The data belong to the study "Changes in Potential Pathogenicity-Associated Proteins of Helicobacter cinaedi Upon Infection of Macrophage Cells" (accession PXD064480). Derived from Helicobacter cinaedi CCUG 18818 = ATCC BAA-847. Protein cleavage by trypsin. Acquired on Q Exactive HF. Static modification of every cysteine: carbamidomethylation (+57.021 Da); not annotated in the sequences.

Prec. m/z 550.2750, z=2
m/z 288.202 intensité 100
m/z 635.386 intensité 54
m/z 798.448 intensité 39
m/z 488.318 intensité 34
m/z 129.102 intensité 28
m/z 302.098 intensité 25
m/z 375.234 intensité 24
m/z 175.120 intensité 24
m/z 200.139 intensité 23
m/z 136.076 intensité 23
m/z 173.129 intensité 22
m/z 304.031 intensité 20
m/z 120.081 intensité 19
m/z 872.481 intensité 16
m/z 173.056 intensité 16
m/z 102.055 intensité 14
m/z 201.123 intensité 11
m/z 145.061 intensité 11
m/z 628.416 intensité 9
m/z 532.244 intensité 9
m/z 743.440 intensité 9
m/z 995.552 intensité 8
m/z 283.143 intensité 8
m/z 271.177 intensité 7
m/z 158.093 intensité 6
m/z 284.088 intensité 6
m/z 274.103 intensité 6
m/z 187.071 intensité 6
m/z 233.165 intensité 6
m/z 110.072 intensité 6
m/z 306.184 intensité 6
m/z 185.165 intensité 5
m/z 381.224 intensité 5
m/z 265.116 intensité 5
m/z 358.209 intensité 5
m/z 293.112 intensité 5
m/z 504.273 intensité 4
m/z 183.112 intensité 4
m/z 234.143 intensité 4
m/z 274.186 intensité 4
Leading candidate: DGEYFISIR
Certainty: 0.99
Chemical formula: C50H74N12O16
Theoretical neutral mass: 1098.5346 Da
Precursor error: +0.8 ppm
Share of listed intensity explained: 73%
Cleavages seen: 7 of 8
Order not fixed by the main ion series: D1-G2
Fragment assignments: y1 (175.120); y2 (288.202); y3 (375.234); y4 (488.318); y5 (635.386); y6 (798.448); b2 (173.056); b3 (302.098); y1-NH3 (158.093); y2-NH3 (271.177); y3-NH3 (358.209); b3-H2O (284.088); a2 (145.061); a3 (274.103); int. IS-CO (173.129); int. IS-H2O (183.112); int. GE (187.071); int. IS (201.123); int. EY-CO (265.116); int. EY (293.112); immonium E (102.055); immonium F (120.081); immonium Y (136.076)